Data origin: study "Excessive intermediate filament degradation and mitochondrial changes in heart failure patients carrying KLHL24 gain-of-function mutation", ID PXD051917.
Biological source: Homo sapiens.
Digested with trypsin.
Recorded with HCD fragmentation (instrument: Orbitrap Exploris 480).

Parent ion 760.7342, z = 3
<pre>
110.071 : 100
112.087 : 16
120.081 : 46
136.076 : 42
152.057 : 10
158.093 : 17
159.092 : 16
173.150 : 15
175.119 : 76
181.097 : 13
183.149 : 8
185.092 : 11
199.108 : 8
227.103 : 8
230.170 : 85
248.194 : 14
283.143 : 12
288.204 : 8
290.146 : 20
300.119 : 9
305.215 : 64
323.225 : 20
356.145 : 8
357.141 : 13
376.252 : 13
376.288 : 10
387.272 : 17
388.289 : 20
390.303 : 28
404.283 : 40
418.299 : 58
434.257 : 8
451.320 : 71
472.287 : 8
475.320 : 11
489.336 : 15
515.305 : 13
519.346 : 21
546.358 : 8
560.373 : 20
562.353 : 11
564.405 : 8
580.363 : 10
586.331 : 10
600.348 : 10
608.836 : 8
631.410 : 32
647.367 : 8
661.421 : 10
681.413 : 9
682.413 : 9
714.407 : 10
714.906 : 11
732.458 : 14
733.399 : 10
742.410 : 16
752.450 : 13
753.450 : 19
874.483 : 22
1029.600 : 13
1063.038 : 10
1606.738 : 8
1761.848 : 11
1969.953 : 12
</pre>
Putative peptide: [+304.2071]-LTPEEMMDSSTFK[+304.2071]R - 90%
Modified residues: a TMTpro tag on the N-terminus and a TMTpro tag on K13
Elemental formula: C86[13C]14H164N20[15N]4O31S2
Monoisotopic mass: 2279.1787 Da
Error: +0.9 ppm
Backbone bonds with an ion: 5 of 13
Source protein: Nipped-B-like protein (NIPBL, Q6KC79)
Location: 1188-1201
Measured neutral mass: 2279.181 Da
Residues whose order the peaks leave open: P3-E5, M6-D8, S9-K13
Fragment ions: y1 at 175.119 | intact tag at 305.215 | b1 at 418.299 | F immonium at 120.081 | a1 at 390.303 | b5 at 874.483 | b2 at 519.346 | y1-17 at 158.093 | R-17 immonium at 112.087 | y6^2 at 515.305 | y6 at 1029.600 | y12 at 1761.848 | int. PEE at 356.145